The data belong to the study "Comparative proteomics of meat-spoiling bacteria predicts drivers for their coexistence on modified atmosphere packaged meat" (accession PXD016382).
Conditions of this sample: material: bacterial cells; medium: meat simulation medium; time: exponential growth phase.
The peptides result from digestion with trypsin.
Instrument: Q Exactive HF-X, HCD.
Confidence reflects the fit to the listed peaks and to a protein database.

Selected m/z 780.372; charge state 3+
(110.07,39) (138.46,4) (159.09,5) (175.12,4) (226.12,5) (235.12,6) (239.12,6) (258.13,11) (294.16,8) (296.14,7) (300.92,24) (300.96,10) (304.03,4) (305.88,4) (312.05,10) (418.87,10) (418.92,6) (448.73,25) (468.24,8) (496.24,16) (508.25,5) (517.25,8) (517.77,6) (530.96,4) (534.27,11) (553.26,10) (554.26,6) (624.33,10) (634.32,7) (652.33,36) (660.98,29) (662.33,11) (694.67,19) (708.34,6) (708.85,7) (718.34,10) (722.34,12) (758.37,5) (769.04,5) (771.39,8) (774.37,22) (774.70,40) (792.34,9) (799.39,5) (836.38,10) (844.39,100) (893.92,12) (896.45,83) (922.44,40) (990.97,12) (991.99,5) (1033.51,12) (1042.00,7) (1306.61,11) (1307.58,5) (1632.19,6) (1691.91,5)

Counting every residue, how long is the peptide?
Number of residues: 21.

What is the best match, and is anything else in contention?
WATHGVPNEENAHPHQSQSGR
Certainty: very high
Runners-up: n/a

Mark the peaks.
immonium H: 110.07
immonium W: 159.09
y1: 175.12
internal-HP: 235.12
internal-TH: 239.12
b2: 258.13
internal-HGV: 294.16
internal-THG: 296.14
y8++: 448.73
a4: 468.24
b4: 496.24
y9-H2O++: 508.25
y9++: 517.25
y5: 534.27
b5: 553.26
b6-H2O: 634.32
b6: 652.33
y18+++: 660.98
y6: 662.33
y19+++: 694.67
b13++: 722.34
parent-H2O+++: 774.37
parent-NH3+++: 774.70
y7: 799.39
y15++: 844.39
y16++: 893.92
y8: 896.45
y17++: 922.44
y18++: 990.97
y9: 1033.51
b12: 1306.61